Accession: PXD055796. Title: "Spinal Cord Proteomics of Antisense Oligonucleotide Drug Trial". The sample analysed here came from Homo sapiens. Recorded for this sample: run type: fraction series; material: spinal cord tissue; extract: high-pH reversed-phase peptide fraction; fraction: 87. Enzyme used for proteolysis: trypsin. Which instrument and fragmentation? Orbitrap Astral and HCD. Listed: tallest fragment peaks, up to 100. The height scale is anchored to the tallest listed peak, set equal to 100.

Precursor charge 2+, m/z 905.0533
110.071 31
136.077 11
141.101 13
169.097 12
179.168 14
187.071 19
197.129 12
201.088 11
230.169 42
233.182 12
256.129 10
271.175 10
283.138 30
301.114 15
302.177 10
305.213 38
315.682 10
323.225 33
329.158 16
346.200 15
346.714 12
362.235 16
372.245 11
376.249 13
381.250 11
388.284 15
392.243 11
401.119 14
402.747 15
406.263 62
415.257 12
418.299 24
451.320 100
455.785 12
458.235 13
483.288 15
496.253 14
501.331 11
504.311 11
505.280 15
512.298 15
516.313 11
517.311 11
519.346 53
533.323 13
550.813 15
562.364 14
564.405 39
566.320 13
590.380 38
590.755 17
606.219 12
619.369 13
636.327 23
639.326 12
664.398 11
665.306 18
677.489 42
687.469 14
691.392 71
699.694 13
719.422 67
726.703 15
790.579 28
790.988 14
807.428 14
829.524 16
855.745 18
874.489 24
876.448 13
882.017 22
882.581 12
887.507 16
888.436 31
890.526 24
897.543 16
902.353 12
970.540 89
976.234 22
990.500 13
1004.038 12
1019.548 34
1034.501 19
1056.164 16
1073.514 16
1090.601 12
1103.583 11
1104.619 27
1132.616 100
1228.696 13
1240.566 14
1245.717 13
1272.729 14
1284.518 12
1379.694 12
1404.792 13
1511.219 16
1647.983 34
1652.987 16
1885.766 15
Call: (+304.21)-TIAEGENLLLK(+304.21)
Reliability: 0.99
Other candidates: none in contention
Mods: a TMTpro tag on the N-terminus and a TMTpro tag on K11
Calculated monoisotopic mass: 1808.0904 Da
Error: +0.9 ppm
Matched intensity: 33%
Protein: Dystonin (DST, Q03001)
Taxon: Homo sapiens
Residues whose order the peaks leave open: G5-N7
Ions assigned: 451.320 (y1) | 564.405 (y2) | 677.489 (y3) | 790.579 (y4) | 406.263 (b1) | 519.346 (b2) | 590.380 (b3) | 719.422 (b4) | 1019.548 (b7) | 1132.616 (b8) | 1245.717 (b9) | 1272.729 (y9-18) | 501.331 (b2-18) | 1228.696 (b9-17) | 1104.619 (a8) | 301.114 (internal GEN) | 305.213 (cleaved tag)